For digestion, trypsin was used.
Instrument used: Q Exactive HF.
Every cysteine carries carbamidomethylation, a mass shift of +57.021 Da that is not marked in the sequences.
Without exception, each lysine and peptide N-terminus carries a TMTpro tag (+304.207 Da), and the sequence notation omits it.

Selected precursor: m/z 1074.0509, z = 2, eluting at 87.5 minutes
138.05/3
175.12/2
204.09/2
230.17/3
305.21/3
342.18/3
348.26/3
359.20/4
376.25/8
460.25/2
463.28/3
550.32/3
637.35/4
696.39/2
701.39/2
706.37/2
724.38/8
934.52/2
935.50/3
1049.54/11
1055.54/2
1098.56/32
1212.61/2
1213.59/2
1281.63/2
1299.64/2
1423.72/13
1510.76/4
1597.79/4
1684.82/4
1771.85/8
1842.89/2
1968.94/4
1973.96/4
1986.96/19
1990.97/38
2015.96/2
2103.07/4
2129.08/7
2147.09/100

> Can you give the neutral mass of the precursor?
Computed: 2146.087 Da. Method: (m/z − 1.00728) × 2.

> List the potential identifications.
#1 ASSSSPLDYSFQLTPSR (0.99)

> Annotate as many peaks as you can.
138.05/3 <unknown>
175.12/2 <y1+>
204.09/2 <unknown>
230.17/3 <unknown>
305.21/3 <cleaved tag>
342.18/3 <y3-NH3+>
348.26/3 <a1+>
359.20/4 <y3+>
376.25/8 <b1+>
460.25/2 <y4+>
463.28/3 <b2+>
550.32/3 <b3+>
637.35/4 <b4+>
696.39/2 <a5+>
701.39/2 <y6+>
706.37/2 <b5-H2O+>
724.38/8 <b5+>
934.52/2 <b7+>
935.50/3 <y8+>
1049.54/11 <b8+>
1055.54/2 <unknown>
1098.56/32 <y9+>
1212.61/2 <b9+>
1213.59/2 <y10+>
1281.63/2 <b10-H2O+>
1299.64/2 <b10+>
1423.72/13 <y12+>
1510.76/4 <y13+>
1597.79/4 <y14+>
1684.82/4 <y15+>
1771.85/8 <y16+>
1842.89/2 <unknown>
1968.94/4 <unknown>
1973.96/4 <unknown>
1986.96/19 <unknown>
1990.97/38 <unknown>
2015.96/2 <unknown>
2103.07/4 <unknown>
2129.08/7 <unknown>
2147.09/100 <parent+>

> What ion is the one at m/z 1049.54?
The signal at m/z 1049.54 is annotated b8+: the first 8 residues (ASSSSPLD), charge 1+.